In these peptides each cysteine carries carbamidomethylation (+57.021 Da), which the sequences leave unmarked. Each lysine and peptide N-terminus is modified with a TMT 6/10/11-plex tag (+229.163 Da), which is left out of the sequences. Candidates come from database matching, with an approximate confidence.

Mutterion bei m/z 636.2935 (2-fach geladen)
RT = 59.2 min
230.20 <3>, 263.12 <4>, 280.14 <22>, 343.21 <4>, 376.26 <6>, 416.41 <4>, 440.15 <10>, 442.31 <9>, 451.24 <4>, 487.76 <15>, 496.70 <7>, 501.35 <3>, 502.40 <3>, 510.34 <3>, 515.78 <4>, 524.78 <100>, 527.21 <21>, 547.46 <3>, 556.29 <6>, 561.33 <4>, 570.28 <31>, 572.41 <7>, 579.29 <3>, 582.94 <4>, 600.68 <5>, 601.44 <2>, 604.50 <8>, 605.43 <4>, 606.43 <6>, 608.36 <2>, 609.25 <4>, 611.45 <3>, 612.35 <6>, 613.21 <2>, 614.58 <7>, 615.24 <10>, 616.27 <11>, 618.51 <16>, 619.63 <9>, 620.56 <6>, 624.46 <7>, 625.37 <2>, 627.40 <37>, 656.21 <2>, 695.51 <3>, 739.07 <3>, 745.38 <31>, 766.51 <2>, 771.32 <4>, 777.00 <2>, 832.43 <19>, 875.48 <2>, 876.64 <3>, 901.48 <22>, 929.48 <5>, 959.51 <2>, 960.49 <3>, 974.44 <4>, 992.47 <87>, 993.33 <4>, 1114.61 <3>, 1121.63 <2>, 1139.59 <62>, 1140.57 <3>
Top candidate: LGTDESCFN, probability 0.99
PTMs: only the fixed ones
Elemental formula: C50[13C]4H83N12[15N]O20S
Precursor mass error: +1.7 ppm
Bonds covered: 7 of 8
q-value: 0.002
Protein: Annexin A7 (ANXA7, P20073)
Protein positions: 357-365
Neutral mass: 1270.572 Da
Peak labels: b7 (992.47), b8 (1139.59), prec-H2O++ (627.40), b5 (745.38), y2 (280.14), y4 (527.21), b6 (832.43), b4 (616.27), y3 (440.15), y8 (929.48), b1 (343.21), y2-NH3 (263.12), b7 isotope (993.33), y6 (771.32), b7-H2O (974.44), b3 (501.35), b8 isotope (1140.57), y5 (656.21)

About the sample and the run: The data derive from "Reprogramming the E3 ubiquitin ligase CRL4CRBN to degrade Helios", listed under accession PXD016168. Origin (species): Homo sapiens. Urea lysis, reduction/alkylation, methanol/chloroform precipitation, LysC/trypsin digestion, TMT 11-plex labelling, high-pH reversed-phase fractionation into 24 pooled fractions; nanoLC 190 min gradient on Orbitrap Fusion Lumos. Sample details: run type: fraction series; strain: Jurkat; material: cells; health: T-cell acute lymphoblastic leukemia cell line; time: 4 hours; tmt channels: vehicle (DMSO) x3, ALV1 1 µM, ALV2 1 µM; fraction: 8. For digestion, trypsin was used. The mass spectrometer used was Orbitrap Fusion Lumos, with CID as the fragmentation method. MS2 resolution: low (0.5 m/z tolerance).